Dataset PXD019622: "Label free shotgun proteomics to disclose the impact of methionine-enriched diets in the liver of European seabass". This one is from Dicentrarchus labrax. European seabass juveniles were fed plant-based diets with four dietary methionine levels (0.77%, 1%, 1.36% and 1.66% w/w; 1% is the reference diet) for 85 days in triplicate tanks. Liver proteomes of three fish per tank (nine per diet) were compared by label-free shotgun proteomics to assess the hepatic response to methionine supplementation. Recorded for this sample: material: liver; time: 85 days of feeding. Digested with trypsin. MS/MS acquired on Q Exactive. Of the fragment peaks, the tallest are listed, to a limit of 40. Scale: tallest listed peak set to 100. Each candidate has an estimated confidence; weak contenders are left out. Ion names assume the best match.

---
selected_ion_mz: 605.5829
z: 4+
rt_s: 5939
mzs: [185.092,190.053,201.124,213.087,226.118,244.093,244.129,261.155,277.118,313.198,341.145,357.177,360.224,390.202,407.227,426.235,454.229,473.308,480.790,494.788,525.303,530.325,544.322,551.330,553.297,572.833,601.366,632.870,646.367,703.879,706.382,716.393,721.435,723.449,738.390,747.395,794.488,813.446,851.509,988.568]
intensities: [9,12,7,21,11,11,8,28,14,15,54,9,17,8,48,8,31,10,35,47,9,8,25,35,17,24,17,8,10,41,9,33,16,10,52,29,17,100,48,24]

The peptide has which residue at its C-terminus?
Residue: lysine (K).

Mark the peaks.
{"261.155": "y2 +NK", "360.224": "y3 +V", "473.308": "y4 +L", "601.366": "y5 +Q", "716.393": "y6 +D", "813.446": "y7 +P", "407.227": "y7(2+)", "313.198": "b3 +GVR", "723.449": "b7", "794.488": "b8 +A", "851.509": "b9 +G", "988.568": "b10 +H", "494.788": "b10(2+)", "544.322": "b11(2+) +V", "572.833": "b12(2+) +G", "646.367": "b13(2+) +F", "703.879": "b14(2+) +D", "747.395": "b15(2+) +S", "244.129": "y2-NH3", "738.390": "b15-H2O(2+)", "185.092": "int(PD-CO)", "201.124": "int(LS)", "213.087": "int(PD)", "244.093": "int(DQ)", "341.145": "int(PDQ)", "357.177": "int(DQL)", "454.229": "int(LPDQ)", "553.297": "int(PDQLV)"}

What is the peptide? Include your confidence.
  GVRPLSLAGHVGFDSLPDQLVNK - very strong